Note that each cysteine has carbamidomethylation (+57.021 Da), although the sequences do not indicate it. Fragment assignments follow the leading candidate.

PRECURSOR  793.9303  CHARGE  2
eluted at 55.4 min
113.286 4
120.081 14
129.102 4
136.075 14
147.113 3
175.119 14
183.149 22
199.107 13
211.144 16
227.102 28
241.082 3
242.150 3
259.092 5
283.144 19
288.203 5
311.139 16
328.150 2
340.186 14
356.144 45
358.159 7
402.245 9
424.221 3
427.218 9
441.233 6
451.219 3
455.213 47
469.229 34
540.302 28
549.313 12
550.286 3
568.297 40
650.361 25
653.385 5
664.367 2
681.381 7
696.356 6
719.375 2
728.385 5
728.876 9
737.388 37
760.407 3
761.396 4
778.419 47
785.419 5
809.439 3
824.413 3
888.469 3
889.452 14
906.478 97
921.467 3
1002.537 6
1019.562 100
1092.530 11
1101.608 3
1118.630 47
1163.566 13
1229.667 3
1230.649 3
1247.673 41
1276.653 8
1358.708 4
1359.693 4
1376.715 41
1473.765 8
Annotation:
175.119: y1
288.203: y2
402.245: y3
549.313: y4
650.361: y5
778.419: y6
906.478: y7
1019.562: y8
1118.630: y9
1247.673: y10
1376.715: y11
1473.765: y12
737.388: y12++
211.144: b2
340.186: b3
469.229: b4
568.297: b5
681.381: b6
809.439: b7
760.407: y6-H2O
761.396: y6-NH3
888.469: y7-H2O
889.452: y7-NH3
1002.537: y8-NH3
1101.608: y9-NH3
1229.667: y10-H2O
1230.649: y10-NH3
1358.708: y11-H2O
1359.693: y11-NH3
728.385: y12-H2O++
728.876: y12-NH3++
451.219: b4-H2O
550.286: b5-H2O
183.149: a2
441.233: a4
540.302: a5
653.385: a6
785.419: p-NH3++
199.107: PE-CO internal
227.102: PE internal
241.082: EE-H2O internal
242.150: IQ internal
259.092: EE internal
356.144: PEE internal
358.159: EEV internal
455.213: PEEV internal
696.356: PEEVIQ internal
120.081: immonium F
Call: LPEEVIQQTFNLR
Confidence: very high
Modified residues: none; Molecular formula: C71H115N19O22; Calculated mass: 1585.8464 Da; Intensity explained: 89%; Bonds covered: 12 of 12; Protein: Glycinin G3 (GY3, P11828); Location: 441-453; Protein's organism: Glycine max; Precursor neutral mass: 1585.846 Da; Peptide ends: one end was not made by the enzyme; Stretches of unproven order: none

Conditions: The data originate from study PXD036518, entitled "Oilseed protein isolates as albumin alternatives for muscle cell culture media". The sample: organism: Glycine max; material: soybean protein isolate; extract: alkaline extraction, acid precipitation, soluble at pH 7.2, ultrafiltration 3 kDa. Digestion protease: trypsin. Setup: Orbitrap Exploris 480, HCD.